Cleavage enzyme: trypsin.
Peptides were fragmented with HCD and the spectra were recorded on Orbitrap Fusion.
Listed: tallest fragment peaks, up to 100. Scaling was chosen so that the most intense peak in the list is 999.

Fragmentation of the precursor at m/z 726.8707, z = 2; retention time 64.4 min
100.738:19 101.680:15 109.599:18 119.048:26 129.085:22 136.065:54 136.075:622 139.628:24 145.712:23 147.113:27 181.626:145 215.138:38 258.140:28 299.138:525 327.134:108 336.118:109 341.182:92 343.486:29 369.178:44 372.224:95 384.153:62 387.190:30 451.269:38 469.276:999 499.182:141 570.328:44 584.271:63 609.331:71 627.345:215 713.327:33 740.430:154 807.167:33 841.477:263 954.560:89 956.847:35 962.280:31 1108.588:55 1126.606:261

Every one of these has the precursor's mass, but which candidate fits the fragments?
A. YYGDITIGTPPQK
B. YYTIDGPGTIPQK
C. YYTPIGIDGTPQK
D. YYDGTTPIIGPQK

A, sequence YYGDITIGTPPQK. Matches (b and y ions) = 12 for A, 6 for B, 4 for C and 6 for D.

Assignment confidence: firm, 99%
Peak annotations: 136.08: immonium Y, 147.11: y1, 215.14: internal-IT, 299.14: a2, 327.13: b2, 336.12: internal-YGD, 372.22: y3, 384.15: b3, 451.27: y4-H2O, 469.28: y4, 499.18: b4, 570.33: y5, 609.33: y6-H2O, 627.35: y6, 740.43: y7, 841.48: y8, 954.56: y9, 1108.59: y11-H2O, 1126.61: y11